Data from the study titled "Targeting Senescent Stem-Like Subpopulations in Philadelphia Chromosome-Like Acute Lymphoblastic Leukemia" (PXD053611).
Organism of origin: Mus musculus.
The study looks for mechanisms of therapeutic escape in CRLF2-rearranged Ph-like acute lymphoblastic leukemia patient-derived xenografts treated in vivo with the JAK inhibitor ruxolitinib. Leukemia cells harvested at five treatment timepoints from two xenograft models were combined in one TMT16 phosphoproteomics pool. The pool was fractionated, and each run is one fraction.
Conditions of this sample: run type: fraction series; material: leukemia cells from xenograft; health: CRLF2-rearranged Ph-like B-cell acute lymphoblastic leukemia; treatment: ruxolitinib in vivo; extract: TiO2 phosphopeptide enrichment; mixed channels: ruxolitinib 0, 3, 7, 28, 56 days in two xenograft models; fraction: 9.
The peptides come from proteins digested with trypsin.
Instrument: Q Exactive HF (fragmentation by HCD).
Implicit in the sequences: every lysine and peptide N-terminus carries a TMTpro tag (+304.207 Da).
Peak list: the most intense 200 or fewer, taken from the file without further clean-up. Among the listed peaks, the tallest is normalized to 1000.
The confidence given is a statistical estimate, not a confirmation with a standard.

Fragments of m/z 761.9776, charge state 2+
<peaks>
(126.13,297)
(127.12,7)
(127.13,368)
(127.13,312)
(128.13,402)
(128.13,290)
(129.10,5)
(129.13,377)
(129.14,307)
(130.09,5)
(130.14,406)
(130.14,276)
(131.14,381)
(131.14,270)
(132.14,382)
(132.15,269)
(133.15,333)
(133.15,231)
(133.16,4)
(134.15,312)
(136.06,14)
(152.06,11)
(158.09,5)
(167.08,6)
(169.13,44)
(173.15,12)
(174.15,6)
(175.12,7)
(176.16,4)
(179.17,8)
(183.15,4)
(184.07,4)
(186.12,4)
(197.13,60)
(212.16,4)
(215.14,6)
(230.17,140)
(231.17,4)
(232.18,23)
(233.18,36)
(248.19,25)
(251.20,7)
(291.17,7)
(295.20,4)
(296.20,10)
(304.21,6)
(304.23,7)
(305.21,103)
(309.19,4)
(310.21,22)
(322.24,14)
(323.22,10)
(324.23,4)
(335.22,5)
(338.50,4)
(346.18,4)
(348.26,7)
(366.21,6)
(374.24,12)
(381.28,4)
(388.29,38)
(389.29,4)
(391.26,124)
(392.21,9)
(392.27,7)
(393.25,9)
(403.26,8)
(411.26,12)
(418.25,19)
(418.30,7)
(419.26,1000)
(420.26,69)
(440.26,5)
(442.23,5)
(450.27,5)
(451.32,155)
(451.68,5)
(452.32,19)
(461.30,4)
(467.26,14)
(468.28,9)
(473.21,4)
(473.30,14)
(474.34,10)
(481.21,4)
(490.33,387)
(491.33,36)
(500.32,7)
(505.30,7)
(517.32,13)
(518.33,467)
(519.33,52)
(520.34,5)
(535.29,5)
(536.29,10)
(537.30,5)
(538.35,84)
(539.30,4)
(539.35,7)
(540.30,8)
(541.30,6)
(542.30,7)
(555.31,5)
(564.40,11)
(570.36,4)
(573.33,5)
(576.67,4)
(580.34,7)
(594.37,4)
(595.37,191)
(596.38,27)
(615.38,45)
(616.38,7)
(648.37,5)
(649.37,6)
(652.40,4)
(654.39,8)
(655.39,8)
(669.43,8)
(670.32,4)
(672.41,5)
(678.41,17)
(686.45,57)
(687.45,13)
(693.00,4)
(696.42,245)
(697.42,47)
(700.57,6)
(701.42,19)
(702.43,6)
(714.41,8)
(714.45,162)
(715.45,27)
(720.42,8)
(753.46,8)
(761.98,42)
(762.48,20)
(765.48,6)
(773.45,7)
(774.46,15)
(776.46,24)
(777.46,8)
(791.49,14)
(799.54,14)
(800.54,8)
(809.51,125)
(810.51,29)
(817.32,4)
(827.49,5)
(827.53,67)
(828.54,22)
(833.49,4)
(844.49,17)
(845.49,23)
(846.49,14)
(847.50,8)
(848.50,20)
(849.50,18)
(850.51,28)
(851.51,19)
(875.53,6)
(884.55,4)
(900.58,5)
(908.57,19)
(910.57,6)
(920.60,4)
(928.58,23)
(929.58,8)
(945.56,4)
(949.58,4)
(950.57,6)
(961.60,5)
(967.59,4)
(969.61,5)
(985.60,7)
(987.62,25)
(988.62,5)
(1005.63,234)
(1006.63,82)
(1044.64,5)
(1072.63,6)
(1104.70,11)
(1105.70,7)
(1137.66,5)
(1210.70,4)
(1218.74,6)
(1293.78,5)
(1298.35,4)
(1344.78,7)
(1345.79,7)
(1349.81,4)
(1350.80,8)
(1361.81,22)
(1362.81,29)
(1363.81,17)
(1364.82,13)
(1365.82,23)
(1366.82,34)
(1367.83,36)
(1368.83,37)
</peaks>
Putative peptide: NVPVITGSK (99%)
Molecular formula: C56[13C]14H121N13[15N]4O19; Calculated monoisotopic mass: 1521.9376 Da; Mass error: +2.0 ppm; Matched intensity: 88%; Observed mass: 1521.941 Da
Labelled peaks: 419.26 (b1), 518.33 (b2), 130.14 (reporter ion), 128.13 (reporter ion), 490.33 (a2), 132.14 (reporter ion), 131.14 (reporter ion), 129.13 (reporter ion), 127.13 (reporter ion), 133.15 (reporter ion), 127.13 (reporter ion), 134.15 (reporter ion), 129.14 (reporter ion), 126.13 (reporter ion), 128.13 (reporter ion), 130.14 (reporter ion), 131.14 (reporter ion), 132.15 (reporter ion), 696.42 (y4), 1005.63 (y7), 133.15 (reporter ion), 595.37 (y3), 714.45 (b4), 451.32 (y1), 809.51 (y5), 391.26 (a1), 305.21 (cleaved tag), 538.35 (y2), 1006.63 (y7 isotope), 420.26 (b1 isotope), 827.53 (b5), 197.13 (int VP), 686.45 (a4), 519.33 (b2 isotope), 697.42 (y4 isotope), 615.38 (b3), 169.13 (int VP-28), 761.98 (p^2), 491.33 (a2 isotope), 810.51 (y5 isotope), 596.38 (y3 isotope), 715.45 (b4 isotope), 987.62 (y7-18), 928.58 (b6), 310.21 (int PVI), 828.54 (b5 isotope), 762.48 (p^2 isotope), 908.57 (y6), 452.32 (y1 isotope), 678.41 (y4-18), 799.54 (a5), 791.49 (y5-18), 687.45 (a4 isotope), 411.26 (int PVIT), 1104.70 (y8), 296.20 (int VPV), 468.28 (int PVITG), 929.58 (b6 isotope), 800.54 (a5 isotope), 753.46 (p-17^2), 127.12 (reporter ion), 1105.70 (y8 isotope), 500.32 (b2-18), 985.60 (b7), 616.38 (b3 isotope), 392.27 (a1 isotope), 539.35 (y2 isotope), 215.14 (int IT), 1072.63 (b8), 910.57 (b6-18), 988.62 (y7-18 isotope), 900.58 (a6), 1044.64 (a8), 555.31 (int PVITGS), 520.34 (y2-18), 967.59 (b7-18), 133.16 (reporter ion)